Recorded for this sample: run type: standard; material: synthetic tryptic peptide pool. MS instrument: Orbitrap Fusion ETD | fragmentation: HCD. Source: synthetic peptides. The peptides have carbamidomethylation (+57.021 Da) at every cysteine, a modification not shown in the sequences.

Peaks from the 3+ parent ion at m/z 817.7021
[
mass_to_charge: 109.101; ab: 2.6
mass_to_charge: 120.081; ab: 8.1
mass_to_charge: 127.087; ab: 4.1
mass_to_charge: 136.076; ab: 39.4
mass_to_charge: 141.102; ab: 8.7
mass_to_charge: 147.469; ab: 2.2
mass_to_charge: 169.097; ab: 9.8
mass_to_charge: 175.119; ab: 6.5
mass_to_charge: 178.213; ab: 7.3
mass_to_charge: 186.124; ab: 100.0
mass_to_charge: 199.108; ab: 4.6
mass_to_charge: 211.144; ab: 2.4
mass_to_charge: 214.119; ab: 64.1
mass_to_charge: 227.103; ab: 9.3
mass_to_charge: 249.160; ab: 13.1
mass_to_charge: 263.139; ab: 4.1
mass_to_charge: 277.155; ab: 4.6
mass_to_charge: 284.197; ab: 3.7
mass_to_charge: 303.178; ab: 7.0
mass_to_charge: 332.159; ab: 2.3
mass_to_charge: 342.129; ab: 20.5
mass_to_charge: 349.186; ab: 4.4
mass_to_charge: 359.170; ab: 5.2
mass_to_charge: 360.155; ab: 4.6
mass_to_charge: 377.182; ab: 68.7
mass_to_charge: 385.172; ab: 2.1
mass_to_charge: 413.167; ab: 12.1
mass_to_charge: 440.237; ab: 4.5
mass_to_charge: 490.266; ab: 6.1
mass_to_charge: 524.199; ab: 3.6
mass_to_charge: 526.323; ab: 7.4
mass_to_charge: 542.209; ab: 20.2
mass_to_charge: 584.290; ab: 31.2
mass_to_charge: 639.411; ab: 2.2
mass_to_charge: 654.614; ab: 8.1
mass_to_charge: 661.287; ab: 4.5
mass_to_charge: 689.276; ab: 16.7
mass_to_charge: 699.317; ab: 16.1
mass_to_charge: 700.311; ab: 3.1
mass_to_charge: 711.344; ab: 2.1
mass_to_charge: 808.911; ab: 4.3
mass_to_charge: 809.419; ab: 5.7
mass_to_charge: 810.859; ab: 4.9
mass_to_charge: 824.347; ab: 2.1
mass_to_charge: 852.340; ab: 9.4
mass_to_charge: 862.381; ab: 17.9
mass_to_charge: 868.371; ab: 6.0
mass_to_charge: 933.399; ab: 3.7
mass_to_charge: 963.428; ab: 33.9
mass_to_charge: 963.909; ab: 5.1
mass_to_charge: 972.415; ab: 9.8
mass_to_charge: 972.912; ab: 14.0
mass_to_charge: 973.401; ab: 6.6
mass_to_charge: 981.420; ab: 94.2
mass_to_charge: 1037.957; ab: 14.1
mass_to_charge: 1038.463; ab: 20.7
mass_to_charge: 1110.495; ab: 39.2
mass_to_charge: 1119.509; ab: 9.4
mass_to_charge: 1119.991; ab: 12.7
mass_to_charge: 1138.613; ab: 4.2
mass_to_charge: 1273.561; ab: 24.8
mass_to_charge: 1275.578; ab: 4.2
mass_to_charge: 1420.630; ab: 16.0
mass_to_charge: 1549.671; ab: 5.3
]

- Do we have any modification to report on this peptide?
  Negative.

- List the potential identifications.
  NVYLPEDAEFYFTYDGSHQR
Confidence: 99%

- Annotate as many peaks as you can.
  175.119: y1
303.178: y2
440.237: y3
584.290: y5
699.317: y6
862.381: y7
963.428: y8
1110.495: y9
1273.561: y10
1420.630: y11
1549.671: y12
810.859: y13 2+
868.371: y14 2+
981.420: y16 2+
1037.957: y17 2+
214.119: b2
377.182: b3
490.266: b4
972.415: y16-H2O 2+
972.912: y16-NH3 2+
359.170: b3-H2O
360.155: b3-NH3
186.124: a2
349.186: a3
199.108: internal-PE-CO
211.144: internal-LP
227.103: internal-PE
249.160: internal-YL-CO
263.139: internal-VY
277.155: internal-YL
342.129: internal-PED
413.167: internal-PEDA
542.209: internal-PEDAE
689.276: internal-PEDAEF
120.081: Imm-F
136.076: Imm-Y
700.311: y6 iso1
973.401: y16-NH3 2+ iso1
1038.463: y17 2+ iso1

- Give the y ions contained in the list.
  y1, y2, y3, y5, y6, y7, y8, y9, y10, y11, y12, y13, y14, y16 and y17.

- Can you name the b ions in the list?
  b2, b3 and b4.

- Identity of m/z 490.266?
  m/z 490.266 is assigned as b4, that is, the first 4 residues (NVYL), charge 1+.